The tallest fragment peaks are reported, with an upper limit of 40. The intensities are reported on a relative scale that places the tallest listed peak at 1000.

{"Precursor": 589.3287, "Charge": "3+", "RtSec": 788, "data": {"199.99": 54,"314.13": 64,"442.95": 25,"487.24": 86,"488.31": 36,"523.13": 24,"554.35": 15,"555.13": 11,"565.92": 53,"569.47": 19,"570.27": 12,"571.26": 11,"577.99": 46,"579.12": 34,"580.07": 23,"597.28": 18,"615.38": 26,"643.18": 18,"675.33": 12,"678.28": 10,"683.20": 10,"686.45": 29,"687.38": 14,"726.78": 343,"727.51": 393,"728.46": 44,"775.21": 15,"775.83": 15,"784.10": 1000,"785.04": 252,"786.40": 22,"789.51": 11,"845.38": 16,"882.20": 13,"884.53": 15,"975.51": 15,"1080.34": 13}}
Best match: AKNPADWVVVAKPQSR (prob. 99%)
Mods: none | Elemental formula: C79H128N24O22 | Calculated mass: 1764.9635 Da | Cleavages seen: 7 of 15 | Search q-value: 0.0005 | Stretches of unproven order: P4-V8, P13-R16
Fragment assignments:
m/z 199.99: b2
m/z 314.13: b3
m/z 442.95: y8++
m/z 487.24: y4
m/z 488.31: y4 M+1
m/z 523.13: y14+++
m/z 565.92: y15+++
m/z 615.38: y5
m/z 686.45: y6
m/z 687.38: y6 M+1
m/z 726.78: y13++
m/z 784.10: y14++
m/z 884.53: y8

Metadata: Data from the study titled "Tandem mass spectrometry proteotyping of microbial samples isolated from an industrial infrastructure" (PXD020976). The peptides come from proteins digested with trypsin. Run on LTQ Orbitrap. Expect fragment mass errors of up to 0.5 m/z.